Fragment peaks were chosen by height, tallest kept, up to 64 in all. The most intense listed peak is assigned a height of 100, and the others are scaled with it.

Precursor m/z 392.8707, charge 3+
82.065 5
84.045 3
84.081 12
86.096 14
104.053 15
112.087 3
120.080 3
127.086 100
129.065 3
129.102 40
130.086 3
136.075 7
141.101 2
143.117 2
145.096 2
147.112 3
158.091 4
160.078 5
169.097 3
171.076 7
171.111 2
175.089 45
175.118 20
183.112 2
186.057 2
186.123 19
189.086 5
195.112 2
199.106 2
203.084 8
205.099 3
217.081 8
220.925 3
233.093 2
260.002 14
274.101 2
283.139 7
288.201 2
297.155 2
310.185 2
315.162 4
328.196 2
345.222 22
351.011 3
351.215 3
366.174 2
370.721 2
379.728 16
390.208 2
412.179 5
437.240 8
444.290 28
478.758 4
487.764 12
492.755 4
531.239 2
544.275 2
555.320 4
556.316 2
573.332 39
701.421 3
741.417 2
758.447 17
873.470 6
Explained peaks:
- 175.118: y1 +R
- 288.201: y2 +L
- 345.222: y3 +G
- 444.290: y4 +V
- 573.332: y5 +E
- 701.421: y6 +K
- 351.215: y6^2
- 758.447: y7 +G
- 379.728: y7^2
- 873.470: y8 +N(deam)
- 437.240: y8^2
- 487.764: y9^2 +T
- 203.084: b2 +AM
- 158.091: y1-NH3
- 328.196: y3-NH3
- 555.320: y5-H2O
- 741.417: y7-NH3
- 370.721: y7-H2O^2
- 478.758: y9-H2O^2
- 544.275: y10-H2O^2
- 175.089: a2
- 143.117: internal GL-CO
- 171.111: internal GL
- 186.123: internal GK
- 189.086: internal TN(deam)-CO
- 205.099: internal MT-CO
- 217.081: internal TN(deam)
- 233.093: internal MT
- 274.101: internal TN(deam)G
- 297.155: internal GKE-H2O
- 315.162: internal GKE
- 84.045: imm(E-H2O)
- 84.081: imm(K-NH3)
- 86.096: imm(L/I)
- 104.053: imm(M)
- 112.087: imm(R-NH3)
Matches:
#1 AMTN(deam)GKEVGLR [99%]
PTMs: deamidation on N4
Theoretical neutral mass: 1175.5969 Da
Bonds covered: 9 of 10
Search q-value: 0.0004
Order not fixed by the main ion series: A1-M2

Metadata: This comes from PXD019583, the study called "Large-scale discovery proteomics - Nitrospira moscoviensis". The sample is from Nitrospira moscoviensis. Conditions of this sample: run type: fraction series; strain: M-1; genome: NZ_CP011801.1; material: cells; medium: NOB mineral salts medium with nitrite; setting: membrane bioreactor, steady state; extract: soluble protein fraction, high pH reversed-phase fractionated; fraction: high pH fraction 2. The enzyme used for digestion was trypsin. Acquisition instrument: Q Exactive.